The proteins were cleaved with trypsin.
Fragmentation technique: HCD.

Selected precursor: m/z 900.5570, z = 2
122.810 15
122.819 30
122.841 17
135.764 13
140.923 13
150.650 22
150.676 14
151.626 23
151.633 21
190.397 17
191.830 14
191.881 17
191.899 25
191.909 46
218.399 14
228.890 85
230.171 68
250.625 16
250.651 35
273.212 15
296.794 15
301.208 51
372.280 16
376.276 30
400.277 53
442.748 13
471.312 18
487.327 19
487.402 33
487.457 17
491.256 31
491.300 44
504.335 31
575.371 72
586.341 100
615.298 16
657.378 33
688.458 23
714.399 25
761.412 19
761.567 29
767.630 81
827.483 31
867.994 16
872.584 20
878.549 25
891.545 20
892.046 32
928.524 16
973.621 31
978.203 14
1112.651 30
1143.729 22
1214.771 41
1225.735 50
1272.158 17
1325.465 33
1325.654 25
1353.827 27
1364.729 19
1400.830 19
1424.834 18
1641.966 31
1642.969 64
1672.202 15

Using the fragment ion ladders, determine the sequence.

In neutral form, the 2+ precursor at m/z 900.5570 has a mass of 1799.099 Da.

Stepping through the y ions from the C-terminus, beginning from water plus a proton (19.018):
y1 376.276: +357.258 = K(+229.16)
y2 504.335: +128.059 = Q
y3 575.371: +71.036 = A
y4 688.458: +113.087 = L/I
y6 872.584: +184.126 = a gap that fits A + L/I (order open)
y7 973.621: +101.037 = T
y9 1143.729: +170.108 = a gap that fits A + V, or G + L/I (order open)
y10 1214.771: +71.042 = A
y12 1400.830: +186.059 = a gap that fits A + D, or E + G (order open)
From the last y ion to the whole peptide (MH+): 399.28 = a gap that fits A + V, or G + L/I, after taking off the terminal +229.16 (order open)

b ladder from the N-terminus, baseline proton = 1.007:
b1 301.208: +300.201 = A with the terminal +229.16
b2 400.277: +99.069 = V
b3 471.312: +71.035 = A
b4 586.341: +115.029 = D
b5 657.378: +71.037 = A
b6 714.399: +57.021 = G
b7 827.483: +113.084 = L/I
b8 928.524: +101.041 = T
b10 1112.651: +184.127 = a gap that fits A + L/I (order open)
b11 1225.735: +113.084 = L/I
b13 1424.834: +199.099 = a gap that fits A + Q (order open)
Delta mass, final b ion to full peptide (MH+ minus water): 357.26 = K(+229.16)

From these steps alone: [TMT6plex]-AVADAGLT[gap 184.127]LAQK[TMT6plex]. Any L could be I.

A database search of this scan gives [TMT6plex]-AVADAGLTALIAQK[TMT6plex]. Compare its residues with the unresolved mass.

184.127 = AL (calculated 184.121)
Total: 1799.092 Da calculated, 1799.099 Da from the precursor.

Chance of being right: 99%
Annotated peaks: y1 at 376.276; y2 at 504.335; y3 at 575.371; y4 at 688.458; y6 at 872.584; y7 at 973.621; y9 at 1143.729; y10 at 1214.771; y12 at 1400.830; b1 at 301.208; b2 at 400.277; b3 at 471.312; b4 at 586.341; b5 at 657.378; b6 at 714.399; b7 at 827.483; b8 at 928.524; b10 at 1112.651; b11 at 1225.735; b13 at 1424.834; a1 at 273.212; a2 at 372.280; prec-H2O++ at 891.545; prec-NH3++ at 892.046; intact tag at 230.171